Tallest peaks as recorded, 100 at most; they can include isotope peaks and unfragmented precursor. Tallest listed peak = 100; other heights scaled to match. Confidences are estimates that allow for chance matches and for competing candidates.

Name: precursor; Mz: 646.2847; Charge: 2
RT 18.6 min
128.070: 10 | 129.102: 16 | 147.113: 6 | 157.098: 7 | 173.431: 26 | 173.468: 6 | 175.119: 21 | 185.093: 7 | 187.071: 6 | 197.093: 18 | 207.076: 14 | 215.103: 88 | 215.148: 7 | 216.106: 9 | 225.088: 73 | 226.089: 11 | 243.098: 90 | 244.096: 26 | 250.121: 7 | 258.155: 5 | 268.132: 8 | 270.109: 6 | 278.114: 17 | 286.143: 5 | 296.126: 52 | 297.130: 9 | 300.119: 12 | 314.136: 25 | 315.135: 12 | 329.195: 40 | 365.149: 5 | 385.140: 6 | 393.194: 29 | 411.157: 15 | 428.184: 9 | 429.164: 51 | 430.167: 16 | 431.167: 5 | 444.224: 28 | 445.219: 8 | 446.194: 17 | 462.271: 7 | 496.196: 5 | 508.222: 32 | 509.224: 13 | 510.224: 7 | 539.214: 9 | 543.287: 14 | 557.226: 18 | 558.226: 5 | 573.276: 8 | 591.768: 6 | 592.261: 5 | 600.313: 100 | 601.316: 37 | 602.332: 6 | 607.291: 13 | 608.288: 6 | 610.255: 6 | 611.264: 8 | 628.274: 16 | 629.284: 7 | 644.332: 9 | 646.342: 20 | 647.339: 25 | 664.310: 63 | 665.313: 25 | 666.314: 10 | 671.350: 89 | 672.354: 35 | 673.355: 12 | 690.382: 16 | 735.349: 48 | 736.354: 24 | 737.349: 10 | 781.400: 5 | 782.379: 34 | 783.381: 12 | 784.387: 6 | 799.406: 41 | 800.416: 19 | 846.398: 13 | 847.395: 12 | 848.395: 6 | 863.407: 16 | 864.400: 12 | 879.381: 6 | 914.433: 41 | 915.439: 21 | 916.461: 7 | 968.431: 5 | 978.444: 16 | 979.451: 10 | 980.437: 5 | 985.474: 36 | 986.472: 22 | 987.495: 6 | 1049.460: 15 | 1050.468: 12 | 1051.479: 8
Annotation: [(128.070, "a1"), (129.102, "int(GV-CO)"), (157.098, "int(GV)"), (175.119, "y1"), (187.071, "int(AD)"), (215.103, "a2"), (216.106, "a2 isotope"), (225.088, "b2-H2O"), (226.089, "b2-H2O isotope"), (243.098, "b2"), (258.155, "y2-CH4SO"), (286.143, "a3"), (296.126, "b3-H2O"), (297.130, "b3-H2O isotope"), (314.136, "b3"), (329.195, "y3-CH4SO"), (393.194, "y3"), (411.157, "b4-H2O"), (429.164, "b4"), (430.167, "b4 isotope"), (431.167, "b4 2nd isotope"), (444.224, "y4-CH4SO"), (508.222, "y4"), (509.224, "y4 isotope"), (510.224, "y4 2nd isotope"), (539.214, "b5-H2O"), (543.287, "y5-CH4SO"), (557.226, "b5"), (558.226, "b5 isotope"), (600.313, "y6-CH4SO"), (601.316, "y6-CH4SO isotope"), (607.291, "y5"), (610.255, "b6-H2O"), (664.310, "y6"), (665.313, "y6 isotope"), (666.314, "y6 2nd isotope"), (671.350, "y7-CH4SO"), (672.354, "y7-CH4SO isotope"), (673.355, "y7-CH4SO 2nd isotope"), (735.349, "y7"), (736.354, "y7 isotope"), (799.406, "y8-CH4SO"), (800.416, "y8-CH4SO isotope"), (863.407, "y8"), (914.433, "y9-CH4SO"), (915.439, "y9-CH4SO isotope"), (978.444, "y9"), (979.451, "y9 isotope"), (985.474, "y10-CH4SO"), (986.472, "y10-CH4SO isotope"), (1049.460, "y10"), (1050.468, "y10 isotope"), (1051.479, "y10 2nd isotope")]
Candidates, best first:
1. [Delta:H(2)C(2)]-ESADQAGVDAM[Oxidation]R 85%
2. none of these 15%
Modifications: an acetaldehyde adduct on the N-terminus and oxidation on M11
Share of listed intensity explained: 74%
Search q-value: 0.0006
Source protein: Fructose-1,6-bisphosphatase (glpX, D5RCD7)
Order not fixed by the main ion series: E1-S2, A10-M11

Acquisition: Biological source: Fusobacterium nucleatum subsp. nucleatum ATCC 23726. Conditions of this sample: strain: ATCC 23726. The digesting enzyme was trypsin. Acquired on Orbitrap Fusion with HCD.